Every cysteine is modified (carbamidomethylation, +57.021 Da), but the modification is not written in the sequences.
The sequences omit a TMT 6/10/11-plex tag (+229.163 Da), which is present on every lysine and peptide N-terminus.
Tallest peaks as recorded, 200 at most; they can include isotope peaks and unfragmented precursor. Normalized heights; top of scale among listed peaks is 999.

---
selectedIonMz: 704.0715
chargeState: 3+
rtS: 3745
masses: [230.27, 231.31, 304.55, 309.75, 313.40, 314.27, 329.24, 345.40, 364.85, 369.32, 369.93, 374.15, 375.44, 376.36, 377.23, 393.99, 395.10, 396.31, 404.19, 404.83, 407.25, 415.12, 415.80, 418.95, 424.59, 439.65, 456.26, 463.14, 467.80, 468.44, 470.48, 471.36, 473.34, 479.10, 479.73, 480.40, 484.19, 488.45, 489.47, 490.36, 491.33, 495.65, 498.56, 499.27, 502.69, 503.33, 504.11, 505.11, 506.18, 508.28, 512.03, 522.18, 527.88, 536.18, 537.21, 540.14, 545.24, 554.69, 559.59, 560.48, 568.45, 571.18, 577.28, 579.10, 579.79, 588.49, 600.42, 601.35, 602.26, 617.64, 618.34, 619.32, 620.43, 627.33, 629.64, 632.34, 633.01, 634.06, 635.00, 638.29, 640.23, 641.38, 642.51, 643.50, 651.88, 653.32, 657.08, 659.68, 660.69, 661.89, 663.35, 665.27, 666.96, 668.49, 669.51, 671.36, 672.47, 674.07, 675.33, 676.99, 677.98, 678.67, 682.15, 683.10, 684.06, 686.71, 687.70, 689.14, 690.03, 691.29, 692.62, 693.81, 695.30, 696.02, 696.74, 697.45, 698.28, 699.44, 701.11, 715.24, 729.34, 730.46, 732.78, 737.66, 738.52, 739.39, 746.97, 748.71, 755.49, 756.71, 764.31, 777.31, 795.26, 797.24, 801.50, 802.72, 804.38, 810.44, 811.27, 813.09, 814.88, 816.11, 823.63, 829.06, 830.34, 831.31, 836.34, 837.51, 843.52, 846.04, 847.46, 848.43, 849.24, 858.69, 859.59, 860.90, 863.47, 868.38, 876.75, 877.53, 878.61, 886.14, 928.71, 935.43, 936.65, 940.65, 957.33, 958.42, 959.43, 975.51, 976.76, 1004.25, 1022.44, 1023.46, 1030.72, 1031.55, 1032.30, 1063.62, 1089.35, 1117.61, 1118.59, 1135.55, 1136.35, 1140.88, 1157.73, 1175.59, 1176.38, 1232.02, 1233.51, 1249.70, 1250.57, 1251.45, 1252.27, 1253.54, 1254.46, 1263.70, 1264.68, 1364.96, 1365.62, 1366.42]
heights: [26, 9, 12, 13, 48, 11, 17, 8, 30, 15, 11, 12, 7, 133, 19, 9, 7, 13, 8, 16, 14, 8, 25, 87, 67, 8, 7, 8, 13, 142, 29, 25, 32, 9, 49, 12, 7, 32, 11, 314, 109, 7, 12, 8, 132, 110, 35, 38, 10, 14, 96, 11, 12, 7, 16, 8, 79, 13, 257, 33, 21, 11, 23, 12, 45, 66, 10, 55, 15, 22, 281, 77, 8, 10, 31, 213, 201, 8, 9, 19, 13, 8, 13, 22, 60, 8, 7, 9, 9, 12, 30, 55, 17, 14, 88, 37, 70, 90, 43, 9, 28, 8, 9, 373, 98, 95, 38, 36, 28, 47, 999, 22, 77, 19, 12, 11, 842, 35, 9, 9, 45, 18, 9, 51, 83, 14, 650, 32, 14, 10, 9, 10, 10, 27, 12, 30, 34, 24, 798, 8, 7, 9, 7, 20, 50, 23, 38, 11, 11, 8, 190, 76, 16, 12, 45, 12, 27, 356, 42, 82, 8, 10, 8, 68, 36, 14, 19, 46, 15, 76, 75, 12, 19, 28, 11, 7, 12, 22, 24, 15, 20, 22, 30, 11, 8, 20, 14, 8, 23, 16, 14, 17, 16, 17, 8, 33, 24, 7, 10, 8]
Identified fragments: 376.36 y1, 377.23 y1 isotope, 418.95 b5 2+, 468.44 b6 2+, 473.34 y2-NH3, 490.36 y2, 491.33 y2 isotope, 502.69 b7-H2O 2+, 512.03 b7 2+, 559.59 b8-H2O 2+, 568.45 b8 2+, 588.49 y8 2+, 618.34 y3, 619.32 y3 isotope, 632.34 b9 2+, 674.07 b10-H2O 2+, 683.10 b10 2+, 698.28 precursor-H2O 3+, 746.97 b11 2+, 811.27 b12 2+, 847.46 y5, 848.43 y5 isotope, 868.38 b13 2+, 935.43 b6, 975.51 y6, 1135.55 b8, 1263.70 b9, 1264.68 b9 isotope
Sequence: HIQEVVSLQTQQNK
Confidence in the match: near certain, 99%
Calculated mass: 2109.1948 Da | Mass error: -1.0 ppm | Matched intensity: 52% | Bond coverage: 9 of 13 | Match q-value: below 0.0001 | Taxon: Mus musculus | Neutral mass: 2109.193 Da

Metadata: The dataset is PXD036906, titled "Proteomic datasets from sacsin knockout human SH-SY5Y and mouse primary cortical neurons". Organism of origin: Mus musculus. Protease: trypsin. Ion dissociation was performed by CID. Fragment tolerance: 0.5 m/z.